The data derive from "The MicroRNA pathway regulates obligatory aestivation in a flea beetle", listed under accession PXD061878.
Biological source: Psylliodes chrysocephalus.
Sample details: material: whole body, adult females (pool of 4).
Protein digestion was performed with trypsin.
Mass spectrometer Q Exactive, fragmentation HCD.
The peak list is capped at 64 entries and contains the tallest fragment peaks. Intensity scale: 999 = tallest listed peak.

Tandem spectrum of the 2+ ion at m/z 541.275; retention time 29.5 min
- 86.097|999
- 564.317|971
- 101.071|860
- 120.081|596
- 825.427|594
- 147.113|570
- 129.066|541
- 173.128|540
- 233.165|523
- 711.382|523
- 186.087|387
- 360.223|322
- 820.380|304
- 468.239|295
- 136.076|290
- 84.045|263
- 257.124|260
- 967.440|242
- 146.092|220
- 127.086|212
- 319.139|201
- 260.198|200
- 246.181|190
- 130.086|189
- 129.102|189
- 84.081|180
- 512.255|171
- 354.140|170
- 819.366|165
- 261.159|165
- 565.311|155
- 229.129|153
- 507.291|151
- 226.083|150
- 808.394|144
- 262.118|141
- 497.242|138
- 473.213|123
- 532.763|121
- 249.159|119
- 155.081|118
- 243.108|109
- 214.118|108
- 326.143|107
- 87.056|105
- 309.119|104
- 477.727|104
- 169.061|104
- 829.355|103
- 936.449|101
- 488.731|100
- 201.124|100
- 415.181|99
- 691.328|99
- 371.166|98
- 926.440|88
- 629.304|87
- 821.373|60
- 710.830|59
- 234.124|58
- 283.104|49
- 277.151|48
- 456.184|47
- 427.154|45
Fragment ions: immonium Q-NH3 (84.045), immonium K-NH3 (84.081), immonium N (87.056), a2 (101.071), immonium F (120.081), b2 (129.066), y1-H2O (129.102), y1-NH3 (130.086), y1 (147.113), int GQ (186.087), int NV (214.118), a3 (229.129), int NF-CO (234.124), int QN (243.108), y2 (246.181), b3 (257.124), int NF (262.118), int NFG (319.139), b4-NH3 (354.140), y3 (360.223), b4 (371.166), y9-NH3 2+ (497.242), y4 (507.291), precursor-NH3 2+ (532.763), y5 (564.317), y6 (711.382), y7-NH3 (808.394), y7 (825.427), y8-NH3 (936.449)
Plausible peptides:
1) AGQNFGFNVK, 99%
Elemental formula: C49H72N14O14
Calculated monoisotopic mass: 1080.5352 Da
Intensity explained: 57%
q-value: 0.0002
Taxon: Psylliodes chrysocephalus
Neutral mass: 1080.535 Da